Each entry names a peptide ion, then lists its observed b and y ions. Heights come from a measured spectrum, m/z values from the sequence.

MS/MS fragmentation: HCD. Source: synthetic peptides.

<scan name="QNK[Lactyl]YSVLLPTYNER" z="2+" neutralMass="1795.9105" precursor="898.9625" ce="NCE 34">
<mass>175.119 243.109 304.162 418.204 443.225 581.268 606.288 682.315 693.320 779.368 792.389 892.452 1005.536 1104.605 1191.637 1354.700 1554.816 1668.859</mass>
<ab>0.15 0.08 0.02 0.04 0.21 0.03 0.03 0.03 0.02 1.00 0.02 0.40 0.50 0.20 0.59 0.40 0.11 0.02</ab>
<assignment>"y1" "b2" "y2" "y3" "b3" "y4" "b4" "y5" "b5" "y6" "b6" "y7" "y8" "y9" "y10" "y11" "y12" "y13"</assignment>
</scan>

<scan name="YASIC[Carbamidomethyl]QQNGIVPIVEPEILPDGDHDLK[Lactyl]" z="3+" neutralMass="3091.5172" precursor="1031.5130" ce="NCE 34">
<mass>110.071 235.108 322.140 756.352 1549.738 1648.807 1858.943</mass>
<ab>0.80 0.98 0.66 0.23 1.00 0.71 0.68</ab>
<assignment>"y1(2+)" "b2" "b3" "y6" "y13" "y14" "y16"</assignment>
</scan>

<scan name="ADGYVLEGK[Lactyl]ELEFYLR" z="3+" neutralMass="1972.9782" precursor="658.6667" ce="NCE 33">
<mass>175.119 187.071 244.093 288.203 407.156 451.266 506.225 598.335 727.377 840.461 969.504 1226.642</mass>
<ab>1.00 0.32 0.24 0.26 0.28 0.34 0.14 0.88 0.91 0.84 0.79 0.29</ab>
<assignment>"y1" "b2" "b3" "y2" "b4" "y3" "b5" "y4" "y5" "y6" "y7" "y9"</assignment>
</scan>

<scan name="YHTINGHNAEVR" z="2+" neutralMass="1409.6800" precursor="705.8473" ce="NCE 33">
<mass>175.119 274.187 301.130 402.177 403.230 474.267 588.310 725.369 782.390 1009.517</mass>
<ab>0.07 0.15 1.00 0.24 0.02 0.04 0.04 0.05 0.45 0.02</ab>
<assignment>"y1" "y2" "b2" "b3" "y3" "y4" "y5" "y6" "y7" "y9"</assignment>
</scan>